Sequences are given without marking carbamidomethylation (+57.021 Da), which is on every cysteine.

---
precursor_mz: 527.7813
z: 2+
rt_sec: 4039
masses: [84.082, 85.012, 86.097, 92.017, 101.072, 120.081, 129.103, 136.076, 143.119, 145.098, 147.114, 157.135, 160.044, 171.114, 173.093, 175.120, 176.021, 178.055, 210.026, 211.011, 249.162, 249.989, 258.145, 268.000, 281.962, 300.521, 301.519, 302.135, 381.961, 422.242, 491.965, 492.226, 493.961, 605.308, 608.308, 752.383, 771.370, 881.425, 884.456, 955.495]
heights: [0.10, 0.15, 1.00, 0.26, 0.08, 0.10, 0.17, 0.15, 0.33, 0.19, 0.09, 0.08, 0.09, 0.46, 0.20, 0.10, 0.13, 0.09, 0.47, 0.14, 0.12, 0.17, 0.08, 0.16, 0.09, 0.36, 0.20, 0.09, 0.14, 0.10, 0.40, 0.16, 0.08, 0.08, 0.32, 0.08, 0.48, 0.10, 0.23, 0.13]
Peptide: VAIYGEFQK
ID confidence: very high, 99%
Modifications: none | Chemical formula: C50H75N11O14 | Monoisotopic mass: 1053.5495 Da | Intensity explained: 48%
Peak annotations:
- 86.097: immonium L/I
- 771.370: y_6
- 171.114: b_2
- 143.119: a_2
- 608.308: y_5
- 884.456: y_7
- 129.103: y_1-H2O
- 136.076: immonium Y
- 955.495: y_8
- 84.082: immonium K-NH3
- 422.242: y_3
- 120.081: immonium F
- 147.114: y_1
- 258.145: y_2-NH3
- 101.072: immonium Q

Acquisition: The protease here was trypsin. Data were collected on Q Exactive.